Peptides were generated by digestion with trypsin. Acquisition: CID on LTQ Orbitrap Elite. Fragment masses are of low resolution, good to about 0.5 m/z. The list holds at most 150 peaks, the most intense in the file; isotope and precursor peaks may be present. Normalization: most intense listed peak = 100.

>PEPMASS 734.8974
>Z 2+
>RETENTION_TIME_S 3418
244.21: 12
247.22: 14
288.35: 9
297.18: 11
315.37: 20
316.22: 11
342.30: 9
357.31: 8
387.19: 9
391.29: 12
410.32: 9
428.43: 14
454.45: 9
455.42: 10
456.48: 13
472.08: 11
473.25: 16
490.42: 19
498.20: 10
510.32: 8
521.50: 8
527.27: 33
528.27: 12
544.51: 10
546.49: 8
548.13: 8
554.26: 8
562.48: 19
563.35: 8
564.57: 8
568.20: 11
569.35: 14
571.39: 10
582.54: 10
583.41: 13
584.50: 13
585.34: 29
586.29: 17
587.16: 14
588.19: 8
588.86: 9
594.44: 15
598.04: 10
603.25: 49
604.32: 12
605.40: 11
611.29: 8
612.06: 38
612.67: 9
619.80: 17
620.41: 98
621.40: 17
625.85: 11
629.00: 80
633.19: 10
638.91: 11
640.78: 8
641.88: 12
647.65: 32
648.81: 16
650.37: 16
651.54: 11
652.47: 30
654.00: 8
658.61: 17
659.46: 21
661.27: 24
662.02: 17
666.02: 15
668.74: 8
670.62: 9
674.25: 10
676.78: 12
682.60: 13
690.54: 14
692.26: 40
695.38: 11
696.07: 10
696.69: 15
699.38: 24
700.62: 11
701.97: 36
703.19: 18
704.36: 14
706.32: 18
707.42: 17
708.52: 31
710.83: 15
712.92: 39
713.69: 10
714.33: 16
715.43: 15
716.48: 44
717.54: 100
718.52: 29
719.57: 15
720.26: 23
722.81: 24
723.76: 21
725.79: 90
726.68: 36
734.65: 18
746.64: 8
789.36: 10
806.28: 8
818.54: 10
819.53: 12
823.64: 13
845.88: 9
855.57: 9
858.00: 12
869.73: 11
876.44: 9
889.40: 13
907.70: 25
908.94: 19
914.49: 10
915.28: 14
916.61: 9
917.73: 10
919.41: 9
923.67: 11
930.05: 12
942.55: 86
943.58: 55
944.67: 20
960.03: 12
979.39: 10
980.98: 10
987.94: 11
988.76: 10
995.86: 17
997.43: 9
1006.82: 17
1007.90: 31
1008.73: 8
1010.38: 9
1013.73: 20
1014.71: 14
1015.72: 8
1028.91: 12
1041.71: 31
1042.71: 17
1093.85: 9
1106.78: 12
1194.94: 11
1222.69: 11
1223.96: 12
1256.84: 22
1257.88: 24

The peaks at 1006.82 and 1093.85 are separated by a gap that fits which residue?
Taking the difference yields 87.03, in agreement with serine (S), residue mass 87.03.

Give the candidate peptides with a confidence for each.
VLSKPPEGVVSEVE - 0.98

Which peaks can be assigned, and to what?
parent-H2O 2+ 725.79 | y12 2+ 629.00 | b12 2+ 612.06 | y10 1041.71 | b9 907.70 | y12 1256.84 | y5 562.48 | b10 1006.82 | y10 M+1 1042.71 | y2 247.22 | b4 428.43 | b12 1222.69 | b11 1093.85 | b4-H2O 410.32 | y5 M+1 563.35

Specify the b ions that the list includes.
b4, b9, b10, b11 and b12.